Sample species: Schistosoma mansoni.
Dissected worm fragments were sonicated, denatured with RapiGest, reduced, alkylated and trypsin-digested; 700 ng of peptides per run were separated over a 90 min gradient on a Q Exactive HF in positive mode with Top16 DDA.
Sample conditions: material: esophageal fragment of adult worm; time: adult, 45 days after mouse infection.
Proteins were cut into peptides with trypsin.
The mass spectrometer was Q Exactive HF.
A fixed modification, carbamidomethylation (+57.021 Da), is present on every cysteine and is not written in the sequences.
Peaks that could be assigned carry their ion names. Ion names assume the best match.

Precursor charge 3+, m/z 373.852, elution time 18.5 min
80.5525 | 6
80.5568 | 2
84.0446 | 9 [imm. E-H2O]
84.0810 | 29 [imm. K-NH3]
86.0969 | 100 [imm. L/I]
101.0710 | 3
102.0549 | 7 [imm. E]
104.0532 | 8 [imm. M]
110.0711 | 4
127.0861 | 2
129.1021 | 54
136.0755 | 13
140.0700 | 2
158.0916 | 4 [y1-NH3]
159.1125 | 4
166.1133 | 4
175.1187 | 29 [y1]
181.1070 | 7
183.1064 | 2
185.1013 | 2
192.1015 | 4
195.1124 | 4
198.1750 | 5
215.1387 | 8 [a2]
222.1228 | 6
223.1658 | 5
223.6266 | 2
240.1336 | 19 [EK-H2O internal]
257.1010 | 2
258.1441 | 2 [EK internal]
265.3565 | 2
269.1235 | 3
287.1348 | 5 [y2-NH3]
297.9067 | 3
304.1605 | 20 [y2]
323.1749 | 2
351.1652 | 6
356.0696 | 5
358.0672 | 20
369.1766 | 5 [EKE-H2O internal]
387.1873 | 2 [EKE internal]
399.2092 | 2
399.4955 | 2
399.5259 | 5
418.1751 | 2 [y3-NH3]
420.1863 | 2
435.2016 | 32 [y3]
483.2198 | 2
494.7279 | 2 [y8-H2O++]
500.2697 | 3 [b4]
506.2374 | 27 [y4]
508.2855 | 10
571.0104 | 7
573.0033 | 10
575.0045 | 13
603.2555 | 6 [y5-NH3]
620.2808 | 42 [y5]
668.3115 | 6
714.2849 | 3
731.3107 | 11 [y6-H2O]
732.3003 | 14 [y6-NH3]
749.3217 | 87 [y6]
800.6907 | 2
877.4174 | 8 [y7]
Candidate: LEKENAMER
Match probability: 0.99
PTMs: none | Formula: C45H78N14O17S | Intensity explained: 67% | Backbone bonds with an ion: 7 of 8 | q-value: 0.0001 | Measured neutral mass: 1118.534 Da | Order not shown by the fragments: L1-E2